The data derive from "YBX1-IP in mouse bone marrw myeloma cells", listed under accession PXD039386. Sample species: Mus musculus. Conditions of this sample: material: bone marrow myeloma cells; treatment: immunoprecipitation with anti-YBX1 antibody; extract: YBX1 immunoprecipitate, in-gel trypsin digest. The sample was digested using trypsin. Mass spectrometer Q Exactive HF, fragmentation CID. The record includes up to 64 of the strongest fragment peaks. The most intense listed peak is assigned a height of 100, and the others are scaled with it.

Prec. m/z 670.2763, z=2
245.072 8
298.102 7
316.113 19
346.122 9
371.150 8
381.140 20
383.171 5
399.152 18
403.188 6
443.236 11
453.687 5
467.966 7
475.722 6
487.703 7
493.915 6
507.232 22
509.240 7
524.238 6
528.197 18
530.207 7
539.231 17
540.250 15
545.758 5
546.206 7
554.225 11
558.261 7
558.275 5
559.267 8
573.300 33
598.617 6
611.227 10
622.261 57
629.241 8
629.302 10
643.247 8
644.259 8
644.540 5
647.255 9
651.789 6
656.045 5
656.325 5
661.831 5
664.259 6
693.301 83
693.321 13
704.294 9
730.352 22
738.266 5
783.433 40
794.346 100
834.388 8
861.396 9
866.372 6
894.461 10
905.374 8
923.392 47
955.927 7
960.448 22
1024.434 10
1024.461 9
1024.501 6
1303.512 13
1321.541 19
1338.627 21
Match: EDATETADAM(+15.99)NR (99%)
Modified residues: oxidation on M10
Mass error: +1.7 ppm
Source protein: Myosin-9 (Myh9, Q8VDD5)
Position in protein: 1901-1912
Annotation:
245.07: b2
298.10: b3-18
316.11: b3
399.15: b4-18
443.24: y4-64
453.69: y8-17^2
507.23: y4
528.20: b5-18
539.23: y10-18^2
546.21: b5
558.26: y5-64
622.26: y5
629.24: b6-18
629.30: y6-64
647.26: b6
693.30: y6
730.35: y7-64
794.35: y7
905.37: y8-18
923.39: y8
1024.43: y9